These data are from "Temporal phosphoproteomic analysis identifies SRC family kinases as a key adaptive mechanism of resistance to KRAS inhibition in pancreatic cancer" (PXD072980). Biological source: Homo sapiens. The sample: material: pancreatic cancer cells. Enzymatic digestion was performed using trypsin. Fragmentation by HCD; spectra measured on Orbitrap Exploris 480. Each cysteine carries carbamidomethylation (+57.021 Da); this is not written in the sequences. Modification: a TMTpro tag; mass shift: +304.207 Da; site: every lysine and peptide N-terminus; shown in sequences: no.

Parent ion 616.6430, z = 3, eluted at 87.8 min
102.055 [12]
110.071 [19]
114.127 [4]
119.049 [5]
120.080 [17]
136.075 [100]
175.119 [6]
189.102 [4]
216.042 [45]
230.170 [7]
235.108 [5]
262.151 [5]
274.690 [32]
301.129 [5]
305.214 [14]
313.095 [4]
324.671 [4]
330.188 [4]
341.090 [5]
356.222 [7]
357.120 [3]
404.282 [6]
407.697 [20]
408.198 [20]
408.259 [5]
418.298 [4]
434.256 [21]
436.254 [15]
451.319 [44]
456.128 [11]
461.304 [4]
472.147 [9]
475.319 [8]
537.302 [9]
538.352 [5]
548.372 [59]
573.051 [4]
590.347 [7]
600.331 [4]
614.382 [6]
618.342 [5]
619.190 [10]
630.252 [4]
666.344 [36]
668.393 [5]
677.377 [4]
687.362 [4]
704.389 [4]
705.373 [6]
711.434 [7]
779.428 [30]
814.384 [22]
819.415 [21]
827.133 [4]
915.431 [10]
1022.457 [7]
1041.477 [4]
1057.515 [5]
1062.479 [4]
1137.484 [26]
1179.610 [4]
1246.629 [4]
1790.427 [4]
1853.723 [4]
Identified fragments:
- y1, 451.319
- y2, 548.372
- y2++, 274.690
- y3, 711.434
- y3++, 356.222
- b1, 436.254
- b2, 537.302
- b3, 666.344
- b4, 779.428
- b5, 1022.457
- b6, 1137.484
- a1, 408.259
- internal LY[Phospho], 357.120
- internal LY[Phospho]D, 472.147
- imm E, 102.055
- imm Y, 136.075
- imm Y(ph), 216.042
- whole tag, 305.214
Suggested sequence: MTELY[Phospho]DYPK
Reliability: 99%
Not ruled out: none close
Modifications: phosphorylation on Y5; Formula: C69[13C]14H129N12[15N]4O26PS; Monoisotopic mass: 1846.9073 Da; Mass error: -0.1 ppm; Intensity explained: 58%; Protein match: Prolyl endopeptidase (PREP, P48147); Position in protein: 67-75; Neutral mass: 1846.907 Da; Order not fixed by the main ion series: none